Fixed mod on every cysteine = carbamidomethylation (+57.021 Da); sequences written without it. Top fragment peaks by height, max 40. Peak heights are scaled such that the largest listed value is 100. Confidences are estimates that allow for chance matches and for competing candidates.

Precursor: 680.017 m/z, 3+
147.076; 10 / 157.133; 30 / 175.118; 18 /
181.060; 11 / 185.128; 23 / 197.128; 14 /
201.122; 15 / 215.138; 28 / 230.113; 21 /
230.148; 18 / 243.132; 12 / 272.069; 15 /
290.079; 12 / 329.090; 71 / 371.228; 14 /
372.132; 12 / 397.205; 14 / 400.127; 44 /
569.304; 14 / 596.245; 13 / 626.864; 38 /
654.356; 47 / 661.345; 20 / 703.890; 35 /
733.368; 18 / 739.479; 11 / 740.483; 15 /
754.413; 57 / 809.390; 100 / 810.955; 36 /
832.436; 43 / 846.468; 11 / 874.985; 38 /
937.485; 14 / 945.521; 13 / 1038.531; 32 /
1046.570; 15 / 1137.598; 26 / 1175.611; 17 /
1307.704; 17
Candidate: ECGALTVGIVTKPFGFEGR
Conf.: firm
Alternative assignments: none found
Modified residues: only the fixed ones; Chemical formula: C91H144N24O27S; Calculated monoisotopic mass: 2037.0353 Da; Share of listed intensity explained: 72%; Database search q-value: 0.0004; Residues whose order the peaks leave open: E1-C2, G8-I9, P13-G18
Fragment ions: AL-28 internal at 157.133; y1 at 175.118; AL internal at 185.128; LT-18 internal at 197.128; TV internal at 201.122; LT internal at 215.138; TK internal at 230.148; b2-18 at 272.069; b2 at 290.079; b3-18 at 329.090; LTVG internal at 371.228; b4-18 at 400.127; y10^2+ at 569.304; y12^2+ at 654.356; y13^2+ at 703.890; y14^2+ at 754.413; y7 at 809.390; y15^2+ at 810.955; y16^2+ at 846.468; y17^2+ at 874.985; y8 at 937.485; y9 at 1038.531; y10 at 1137.598; y12 at 1307.704

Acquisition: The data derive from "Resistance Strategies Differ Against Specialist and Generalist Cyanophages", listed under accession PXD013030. Conditions of this sample: organism: Synechococcus; treatment: cyanophage infection. The protein sample was treated with trypsin for digestion. The spectra come from Q Exactive, and fragmentation was by HCD.